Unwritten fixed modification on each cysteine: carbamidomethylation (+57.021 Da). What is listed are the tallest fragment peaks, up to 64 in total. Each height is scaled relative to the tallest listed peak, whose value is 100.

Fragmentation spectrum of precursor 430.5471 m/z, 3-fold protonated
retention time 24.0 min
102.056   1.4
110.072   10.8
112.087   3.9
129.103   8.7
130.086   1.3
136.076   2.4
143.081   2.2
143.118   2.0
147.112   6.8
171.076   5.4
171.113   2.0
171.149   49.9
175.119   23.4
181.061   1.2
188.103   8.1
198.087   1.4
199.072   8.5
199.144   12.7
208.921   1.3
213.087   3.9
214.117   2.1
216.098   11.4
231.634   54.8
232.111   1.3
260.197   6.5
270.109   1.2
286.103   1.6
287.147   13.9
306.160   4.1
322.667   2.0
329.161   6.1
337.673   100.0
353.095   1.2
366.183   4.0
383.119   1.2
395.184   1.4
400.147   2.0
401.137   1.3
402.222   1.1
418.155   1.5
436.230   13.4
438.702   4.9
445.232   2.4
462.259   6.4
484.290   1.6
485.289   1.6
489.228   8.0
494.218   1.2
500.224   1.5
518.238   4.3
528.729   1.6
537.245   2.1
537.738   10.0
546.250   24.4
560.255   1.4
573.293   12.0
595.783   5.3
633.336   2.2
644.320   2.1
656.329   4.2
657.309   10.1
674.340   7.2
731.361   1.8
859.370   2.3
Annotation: 175.119 y1, 462.259 y3, 231.634 y3(2+), 674.340 y5, 337.673 y5(2+), 395.184 y6(2+), 438.702 y7(2+), 489.228 y8(2+), 546.250 y9(2+), 595.783 y10(2+), 199.144 b2, 445.232 y3-NH3, 560.255 y4-NH3, 656.329 y5-H2O, 657.309 y5-NH3, 329.161 y5-NH3(2+), 859.370 y7-NH3, 537.245 y9-H2O(2+), 537.738 y9-NH3(2+), 171.149 a2, 188.103 internal NT-CO, 198.087 internal NT-H2O, 213.087 internal DP, 214.117 internal VN, 216.098 internal NT, 418.155 internal NTSD, 112.087 Imm-R-NH3
Candidate sequences:
1. VVNTSDPDMRR 0.99
PTMs: none
Formula: C51H88N18O19S
Calculated monoisotopic mass: 1288.6194 Da
Bond coverage: 8 of 10
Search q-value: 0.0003
Residues the ladder does not order: P7-D8, M9-R10

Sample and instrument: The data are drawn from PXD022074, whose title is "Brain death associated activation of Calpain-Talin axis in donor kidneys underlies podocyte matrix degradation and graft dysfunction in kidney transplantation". The sample derives from Homo sapiens. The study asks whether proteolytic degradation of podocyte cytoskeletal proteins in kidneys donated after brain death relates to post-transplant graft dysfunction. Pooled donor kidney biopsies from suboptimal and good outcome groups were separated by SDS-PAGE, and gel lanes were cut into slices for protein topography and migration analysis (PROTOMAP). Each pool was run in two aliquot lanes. Recorded for this sample: run type: fraction series; material: kidney cortex biopsy, pooled; fraction: gel slice 19. Peptides were generated by digestion with trypsin. Spectra were acquired on Q Exactive HF.